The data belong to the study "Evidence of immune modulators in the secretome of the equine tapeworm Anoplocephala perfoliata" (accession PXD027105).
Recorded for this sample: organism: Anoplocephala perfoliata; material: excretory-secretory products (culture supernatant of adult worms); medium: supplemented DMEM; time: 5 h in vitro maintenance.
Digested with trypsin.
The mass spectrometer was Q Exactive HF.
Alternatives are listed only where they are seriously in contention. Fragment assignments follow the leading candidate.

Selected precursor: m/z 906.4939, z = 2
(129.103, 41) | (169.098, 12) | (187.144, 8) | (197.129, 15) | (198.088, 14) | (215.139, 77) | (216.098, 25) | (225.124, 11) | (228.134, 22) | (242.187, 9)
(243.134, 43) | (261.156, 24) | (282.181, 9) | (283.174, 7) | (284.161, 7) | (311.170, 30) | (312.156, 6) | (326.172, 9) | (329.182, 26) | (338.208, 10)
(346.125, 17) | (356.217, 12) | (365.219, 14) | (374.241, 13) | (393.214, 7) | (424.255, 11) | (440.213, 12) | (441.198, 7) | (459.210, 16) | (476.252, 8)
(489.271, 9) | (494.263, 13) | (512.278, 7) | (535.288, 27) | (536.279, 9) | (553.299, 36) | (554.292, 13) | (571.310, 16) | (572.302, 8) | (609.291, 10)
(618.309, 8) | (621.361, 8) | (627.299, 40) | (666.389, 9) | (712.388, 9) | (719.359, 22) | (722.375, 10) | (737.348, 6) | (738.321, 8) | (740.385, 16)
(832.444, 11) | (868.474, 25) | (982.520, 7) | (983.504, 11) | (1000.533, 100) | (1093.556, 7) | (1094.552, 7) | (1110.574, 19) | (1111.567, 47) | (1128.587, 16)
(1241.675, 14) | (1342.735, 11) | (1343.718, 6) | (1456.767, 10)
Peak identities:
y2 261.156
y3 374.241
y4 489.271
y5 618.309
y6 719.359
y7 832.444
y12 1342.735
y13 1456.767
b2 243.134
b3 356.217
b2-H2O 225.124
b3-H2O 338.208
a2 215.139
int TED 346.125
int LTED 459.210
Candidates, best first:
1) EILNAIQPTLTEDLKN (99%)
Modifications: none
Calculated mass: 1810.9676 Da
Precursor mass error: +3.1 ppm
Explained intensity: 27%
Bonds covered: 9 of 15
Measured neutral mass: 1810.973 Da
Order taken from the database: E1-I2, A5-T9, K15-N16